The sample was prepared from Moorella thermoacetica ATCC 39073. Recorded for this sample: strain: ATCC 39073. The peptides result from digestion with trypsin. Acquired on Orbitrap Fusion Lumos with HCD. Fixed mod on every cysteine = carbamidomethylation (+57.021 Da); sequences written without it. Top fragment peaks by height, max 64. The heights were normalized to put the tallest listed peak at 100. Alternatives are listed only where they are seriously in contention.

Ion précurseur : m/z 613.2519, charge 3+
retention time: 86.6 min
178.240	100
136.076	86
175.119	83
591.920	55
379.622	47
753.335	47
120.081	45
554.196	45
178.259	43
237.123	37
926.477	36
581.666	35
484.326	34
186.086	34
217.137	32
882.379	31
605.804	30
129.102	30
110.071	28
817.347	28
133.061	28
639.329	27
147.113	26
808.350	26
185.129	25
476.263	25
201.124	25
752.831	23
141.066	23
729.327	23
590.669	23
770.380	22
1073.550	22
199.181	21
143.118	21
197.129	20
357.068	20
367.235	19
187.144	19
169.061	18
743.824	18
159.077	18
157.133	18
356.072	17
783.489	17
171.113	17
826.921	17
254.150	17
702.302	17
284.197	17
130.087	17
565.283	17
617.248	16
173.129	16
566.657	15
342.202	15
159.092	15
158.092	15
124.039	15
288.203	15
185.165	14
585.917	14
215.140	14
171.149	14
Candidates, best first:
1. GM(+15.99)ETAVDVVEGMQFDR with a calcium ion in place of two protons (+37.947 Da) (unlocalised) | probable, 90%
Neutral mass: 1836.734 Da
Interpreted peaks:
y1	175.12
y6	753.34
y7	882.38
y10++	617.25
y12++	702.30
y13++	752.83
y14++	817.35
y1-NH3	158.09
y13-H2O++	743.82
y14-H2O++	808.35
b2-CH4SO	141.07
precursor-CH4SO+++	591.92
imm(F)	120.08